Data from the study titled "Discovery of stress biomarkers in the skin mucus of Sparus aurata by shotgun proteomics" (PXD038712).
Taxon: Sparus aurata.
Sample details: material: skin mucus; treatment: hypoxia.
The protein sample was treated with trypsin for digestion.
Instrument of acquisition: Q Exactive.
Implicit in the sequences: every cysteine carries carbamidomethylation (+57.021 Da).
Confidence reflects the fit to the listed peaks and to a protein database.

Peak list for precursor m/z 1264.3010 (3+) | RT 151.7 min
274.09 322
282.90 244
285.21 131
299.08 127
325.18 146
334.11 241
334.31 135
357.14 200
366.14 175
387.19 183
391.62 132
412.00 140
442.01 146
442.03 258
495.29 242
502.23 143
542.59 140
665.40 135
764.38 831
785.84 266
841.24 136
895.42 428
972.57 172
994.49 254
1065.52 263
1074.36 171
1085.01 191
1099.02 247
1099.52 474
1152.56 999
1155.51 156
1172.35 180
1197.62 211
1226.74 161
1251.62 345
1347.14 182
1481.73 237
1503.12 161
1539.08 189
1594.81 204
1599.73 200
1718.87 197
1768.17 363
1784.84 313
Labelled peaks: 764.38 = y6 | 895.42 = y7 +M | 994.49 = y8 +V | 1065.52 = y9 +A | 1251.62 = y11 +VS | 1481.73 = y13 +MV | 1594.81 = y14 +I | 1152.56 = b10 | 1784.84 = b16 | 1099.02 = b20^2+ | 357.14 = internal PGSD | 1099.52 = b20^2+ isotope
Rank 1: VVLNDRDPNEPGSDYINANIIMVVSAVMPELDYK (0.90)
Formula: C166H264N42O55S2
Monoisotopic mass: 3789.8594 Da
Precursor error: +5.7 ppm
Intensity explained: 45%
Protein's organism: Sparus aurata
Observed mass: 3789.881 Da
Order not fixed by the main ion series: V1-E10, P11-I16, N17-I20, M22-V23, V24-S25, P29-K34